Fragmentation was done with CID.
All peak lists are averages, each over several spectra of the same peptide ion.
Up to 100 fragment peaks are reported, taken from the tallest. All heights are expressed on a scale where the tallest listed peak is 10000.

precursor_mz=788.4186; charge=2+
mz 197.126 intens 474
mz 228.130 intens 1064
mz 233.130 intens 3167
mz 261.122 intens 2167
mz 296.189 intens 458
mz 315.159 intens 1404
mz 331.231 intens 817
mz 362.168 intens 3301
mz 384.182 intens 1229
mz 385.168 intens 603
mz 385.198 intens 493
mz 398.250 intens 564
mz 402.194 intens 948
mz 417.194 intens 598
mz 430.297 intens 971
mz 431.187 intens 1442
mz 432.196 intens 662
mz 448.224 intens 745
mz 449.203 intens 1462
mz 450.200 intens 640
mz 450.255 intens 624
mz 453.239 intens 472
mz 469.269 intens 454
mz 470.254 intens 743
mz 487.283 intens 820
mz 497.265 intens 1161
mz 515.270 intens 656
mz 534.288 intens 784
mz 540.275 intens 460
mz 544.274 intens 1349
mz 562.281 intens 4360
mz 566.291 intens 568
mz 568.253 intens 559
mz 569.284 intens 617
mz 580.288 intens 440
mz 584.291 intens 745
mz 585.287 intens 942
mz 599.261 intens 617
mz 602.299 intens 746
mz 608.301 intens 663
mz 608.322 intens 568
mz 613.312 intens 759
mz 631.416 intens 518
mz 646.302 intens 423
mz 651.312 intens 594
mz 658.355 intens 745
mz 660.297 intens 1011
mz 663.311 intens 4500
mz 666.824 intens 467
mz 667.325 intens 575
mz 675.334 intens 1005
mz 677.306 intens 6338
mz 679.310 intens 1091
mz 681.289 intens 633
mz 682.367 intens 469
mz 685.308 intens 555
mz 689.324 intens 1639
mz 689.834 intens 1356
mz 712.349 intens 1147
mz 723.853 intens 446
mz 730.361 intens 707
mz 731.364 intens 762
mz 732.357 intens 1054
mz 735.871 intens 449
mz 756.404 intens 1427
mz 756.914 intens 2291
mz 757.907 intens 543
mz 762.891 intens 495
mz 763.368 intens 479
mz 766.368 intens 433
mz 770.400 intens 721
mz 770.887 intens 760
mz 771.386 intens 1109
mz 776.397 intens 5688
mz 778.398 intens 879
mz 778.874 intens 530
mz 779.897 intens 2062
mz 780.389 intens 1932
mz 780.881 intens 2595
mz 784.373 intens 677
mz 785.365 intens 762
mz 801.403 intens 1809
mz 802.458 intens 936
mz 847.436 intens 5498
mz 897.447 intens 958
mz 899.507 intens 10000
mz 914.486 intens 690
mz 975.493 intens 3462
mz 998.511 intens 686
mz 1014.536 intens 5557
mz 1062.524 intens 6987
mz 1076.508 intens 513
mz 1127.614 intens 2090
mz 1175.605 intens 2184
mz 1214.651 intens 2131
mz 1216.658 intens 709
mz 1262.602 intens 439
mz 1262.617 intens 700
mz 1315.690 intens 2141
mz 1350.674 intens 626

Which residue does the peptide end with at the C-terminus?
Residue: lysine (K).

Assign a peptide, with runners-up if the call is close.
M(ox)ITSLDPGDSIVIAK (confidence 99%)

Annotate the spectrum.
b2-CH4SO (197.126), a2 (233.130), b2 (261.122), y3 (331.231), b3 (362.168), b4-CH4SO (385.198), int. TSLD (417.194), y4 (430.297), b4-H2O (431.187), b4-H2O isotope (432.196), b4 (449.203), b4 isotope (450.200), y9^2 (450.255), a5 (534.288), b5-H2O (544.274), b5 (562.281), int. PGDSIV (569.284), b6-CH4SO (613.312), y13^2 (658.355), b6 (677.306), prec-CH4SO^2 (756.404), prec-CH4SO^2 isotope (756.914), prec-NH3^2 (779.897), prec-NH3^2 isotope (780.389), prec-NH3^2 2nd isotope (780.881), y8 (802.458), y9 (899.507), y10 (1014.536), y11 (1127.614), y12 (1214.651), y13 (1315.690)

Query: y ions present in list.
y3, y4, y8, y9, y10, y11, y12 and y13.